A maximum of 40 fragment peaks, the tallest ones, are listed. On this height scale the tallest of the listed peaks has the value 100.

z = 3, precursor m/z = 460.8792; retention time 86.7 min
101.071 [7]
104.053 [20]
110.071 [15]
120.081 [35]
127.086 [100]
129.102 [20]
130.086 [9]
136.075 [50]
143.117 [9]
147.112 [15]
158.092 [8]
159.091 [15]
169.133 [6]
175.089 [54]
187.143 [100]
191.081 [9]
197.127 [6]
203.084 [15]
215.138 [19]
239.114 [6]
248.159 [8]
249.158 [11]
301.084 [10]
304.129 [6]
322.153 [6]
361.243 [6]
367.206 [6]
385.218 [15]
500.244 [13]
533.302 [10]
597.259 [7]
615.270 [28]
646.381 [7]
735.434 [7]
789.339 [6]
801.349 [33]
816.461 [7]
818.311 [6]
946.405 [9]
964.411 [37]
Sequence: AMTIYWDDHTK
Reliability: very high
Mods: none | Calculated mass: 1379.6180 Da | Precursor mass error: -1.6 ppm | Bonds covered: 9 of 10 | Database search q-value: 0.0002 | Source protein: Cell division control protein 53 (CDC53, Q12018) | Species: Saccharomyces cerevisiae
Labelled peaks:
101.071 [7] ?
104.053 [20] imm M
110.071 [15] imm H
120.081 [35] ?
127.086 [100] ?
129.102 [20] y1-H2O
130.086 [9] y1-NH3
136.075 [50] imm Y
143.117 [9] ?
147.112 [15] y1
158.092 [8] ?
159.091 [15] imm W
169.133 [6] ?
175.089 [54] a2
187.143 [100] internal TI-CO
191.081 [9] ?
197.127 [6] internal TI-H2O
203.084 [15] b2
215.138 [19] internal TI
239.114 [6] internal HT
248.159 [8] y2
249.158 [11] ?
301.084 [10] ?
304.129 [6] b3
322.153 [6] ?
361.243 [6] ?
367.206 [6] y3-H2O
385.218 [15] y3
500.244 [13] y4
533.302 [10] ?
597.259 [7] y5-H2O
615.270 [28] y5
646.381 [7] ?
735.434 [7] ?
789.339 [6] ?
801.349 [33] y6
816.461 [7] ?
818.311 [6] ?
946.405 [9] y7-H2O
964.411 [37] y7

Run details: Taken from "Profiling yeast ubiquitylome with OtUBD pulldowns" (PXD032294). Source organism: Saccharomyces cerevisiae. Recorded for this sample: material: whole cell lysate, affinity pulldown eluate; medium: YPD; time: mid-exponential phase. Proteolytic enzyme: trypsin. Instrument of acquisition: Q Exactive.